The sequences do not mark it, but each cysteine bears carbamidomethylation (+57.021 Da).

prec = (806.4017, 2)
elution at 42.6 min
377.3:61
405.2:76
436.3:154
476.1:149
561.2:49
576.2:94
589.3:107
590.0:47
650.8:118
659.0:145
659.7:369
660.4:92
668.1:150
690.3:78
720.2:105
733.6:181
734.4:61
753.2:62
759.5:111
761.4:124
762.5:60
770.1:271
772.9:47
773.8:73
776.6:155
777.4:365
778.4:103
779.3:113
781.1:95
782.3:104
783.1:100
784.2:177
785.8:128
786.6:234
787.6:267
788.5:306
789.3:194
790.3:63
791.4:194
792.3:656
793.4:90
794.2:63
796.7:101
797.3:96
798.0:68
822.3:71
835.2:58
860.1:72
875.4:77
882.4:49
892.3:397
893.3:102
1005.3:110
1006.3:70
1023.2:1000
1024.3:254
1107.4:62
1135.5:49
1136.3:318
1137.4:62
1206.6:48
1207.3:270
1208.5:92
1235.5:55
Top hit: YLQAIMDSNAQSHK[Label:13C(6)] (near certain)
Molecular formula: C62[13C]6H108N20O23S
Calculated mass: 1610.7818 Da
Bond coverage: 10 of 13
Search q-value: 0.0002
Order taken from the database: Y1-L2, S12-K14
Peak annotations:
y5: 576.2
y6: 690.3
y7: 777.4
y8: 892.3
y9: 1023.2
y10: 1136.3
y11: 1207.3
y12²⁺: 668.1
b3: 405.2
b4: 476.1
b5: 589.3
b6: 720.2
b7: 835.2
b10: 1107.4
b11: 1235.5
y9-H2O: 1005.3
a5: 561.2
parent-H2O²⁺: 797.3
y7+i: 778.4
y8+i: 893.3
y9+i: 1024.3
y10+i: 1137.4

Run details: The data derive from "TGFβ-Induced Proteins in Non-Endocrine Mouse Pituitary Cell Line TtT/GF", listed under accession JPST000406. Biological source: Mus musculus. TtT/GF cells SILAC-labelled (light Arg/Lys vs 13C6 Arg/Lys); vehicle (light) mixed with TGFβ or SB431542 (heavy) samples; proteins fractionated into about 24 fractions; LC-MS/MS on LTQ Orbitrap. Conditions of this sample: strain: TtT/GF; material: cultured cells; silac mix: vehicle (light) and SB431542 TGFβ receptor I inhibitor (heavy); fraction: fraction 15. The digesting enzyme was trypsin. The measurements were made on LTQ Orbitrap. Fragment masses are of low resolution, good to about 0.5 m/z.